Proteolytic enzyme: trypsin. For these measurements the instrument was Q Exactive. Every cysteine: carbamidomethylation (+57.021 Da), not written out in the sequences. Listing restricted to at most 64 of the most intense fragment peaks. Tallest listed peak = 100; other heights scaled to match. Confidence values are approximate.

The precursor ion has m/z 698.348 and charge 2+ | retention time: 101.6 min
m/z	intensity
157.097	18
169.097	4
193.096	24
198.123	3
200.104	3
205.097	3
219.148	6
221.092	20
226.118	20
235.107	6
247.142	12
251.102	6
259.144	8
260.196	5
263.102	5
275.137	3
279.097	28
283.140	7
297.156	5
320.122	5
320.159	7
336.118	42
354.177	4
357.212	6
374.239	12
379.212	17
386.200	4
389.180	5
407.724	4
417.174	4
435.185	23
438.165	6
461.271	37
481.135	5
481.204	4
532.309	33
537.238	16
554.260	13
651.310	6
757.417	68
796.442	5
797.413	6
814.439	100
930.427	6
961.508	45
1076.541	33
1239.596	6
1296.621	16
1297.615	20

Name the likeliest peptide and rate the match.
{"VGYDFGPQASNLK": 0.99}

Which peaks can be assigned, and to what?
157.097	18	b2
169.097	4	n/a
193.096	24	internal GY-CO
198.123	3	internal PQ-CO
200.104	3	internal QA
205.097	3	internal FG
219.148	6	n/a
221.092	20	internal GY
226.118	20	internal PQ
235.107	6	internal DF-CO
247.142	12	n/a
251.102	6	internal YD-CO
259.144	8	n/a
260.196	5	y2
263.102	5	internal DF
275.137	3	n/a
279.097	28	internal YD
283.140	7	internal GPQ
297.156	5	internal PQA
320.122	5	internal DFG
320.159	7	b3
336.118	42	internal GYD
354.177	4	internal GPQA
357.212	6	y3-NH3
374.239	12	y3
379.212	17	y7++
386.200	4	internal ASNL
389.180	5	n/a
407.724	4	y8++
417.174	4	b4-H2O
435.185	23	b4
438.165	6	n/a
461.271	37	y4
481.135	5	n/a
481.204	4	n/a
532.309	33	y5
537.238	16	n/a
554.260	13	n/a
651.310	6	n/a
757.417	68	y7
796.442	5	n/a
797.413	6	y8-NH3
814.439	100	y8
930.427	6	n/a
961.508	45	y9
1076.541	33	y10
1239.596	6	y11
1296.621	16	y12
1297.615	20	y12 isotope